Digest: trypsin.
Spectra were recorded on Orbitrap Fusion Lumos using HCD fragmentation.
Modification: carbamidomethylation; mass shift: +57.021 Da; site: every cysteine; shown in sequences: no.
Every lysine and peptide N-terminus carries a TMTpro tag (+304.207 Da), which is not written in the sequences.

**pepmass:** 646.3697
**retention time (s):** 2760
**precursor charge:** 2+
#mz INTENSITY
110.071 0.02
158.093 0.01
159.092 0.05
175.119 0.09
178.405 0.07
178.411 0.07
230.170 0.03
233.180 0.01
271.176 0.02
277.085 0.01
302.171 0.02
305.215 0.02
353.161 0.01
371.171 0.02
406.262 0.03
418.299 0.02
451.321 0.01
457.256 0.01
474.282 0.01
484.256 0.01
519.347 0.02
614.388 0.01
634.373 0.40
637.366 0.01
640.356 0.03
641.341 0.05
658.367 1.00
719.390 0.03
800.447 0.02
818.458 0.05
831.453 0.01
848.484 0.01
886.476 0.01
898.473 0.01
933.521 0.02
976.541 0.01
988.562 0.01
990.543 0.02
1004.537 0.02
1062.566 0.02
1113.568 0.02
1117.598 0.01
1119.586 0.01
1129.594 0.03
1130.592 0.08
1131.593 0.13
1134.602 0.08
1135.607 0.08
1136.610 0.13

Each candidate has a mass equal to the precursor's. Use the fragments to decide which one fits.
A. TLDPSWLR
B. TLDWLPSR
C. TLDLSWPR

Pick A, TLDPSWLR. Tally of matched b and y ions: 9 for A, 7 for B and 6 for C.

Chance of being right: 0.99
Fragment annotation: {"y1": 175.12, "y3": 474.28, "y5": 658.37, "y7": 886.48, "b1": 406.26, "b2": 519.35, "b3": 634.37, "b5": 818.46, "b6": 1004.54, "y1-NH3": 158.09, "y2-NH3": 271.18, "y3-NH3": 457.26, "y5-H2O": 640.36, "y5-NH3": 641.34, "b5-H2O": 800.45, "a6": 976.54, "precursor-H2O++": 637.37, "int. PSW-H2O": 353.16, "int. PSW": 371.17, "int. PSWL": 484.26, "imm. W": 159.09, "tag ion": 305.22}